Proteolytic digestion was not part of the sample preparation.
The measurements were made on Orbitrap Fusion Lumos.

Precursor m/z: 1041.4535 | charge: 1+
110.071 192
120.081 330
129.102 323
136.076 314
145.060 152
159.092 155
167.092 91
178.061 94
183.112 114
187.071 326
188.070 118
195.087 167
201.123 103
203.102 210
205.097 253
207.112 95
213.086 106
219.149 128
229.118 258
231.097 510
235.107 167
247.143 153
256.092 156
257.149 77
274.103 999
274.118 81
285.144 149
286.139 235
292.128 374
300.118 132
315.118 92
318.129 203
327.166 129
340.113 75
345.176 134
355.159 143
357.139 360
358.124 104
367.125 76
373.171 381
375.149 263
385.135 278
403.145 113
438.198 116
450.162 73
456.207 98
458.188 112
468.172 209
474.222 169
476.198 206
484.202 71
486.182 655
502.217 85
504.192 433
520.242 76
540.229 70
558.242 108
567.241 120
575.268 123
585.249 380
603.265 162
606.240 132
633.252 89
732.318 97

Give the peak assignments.
Imm-F (120.081) | Imm-W (159.092) | a2 (203.102) | y1 (205.097) | b2 (231.097) | int. ESG-H2O (256.092) | int. ESG (274.103) | y2-H2O (274.118) | int. GEV (286.139) | y2 (292.128) | b3 (318.129) | b4-H2O (357.139) | int. SGEV (373.171) | b4 (375.149) | int. ESGE (403.145) | a5 (476.198) | b5-H2O (486.182) | b5 (504.192) | a6 (575.268) | b6-H2O (585.249) | b6 (603.265) | b7-H2O (732.318)

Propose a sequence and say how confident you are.
TESGEVFSW [0.99]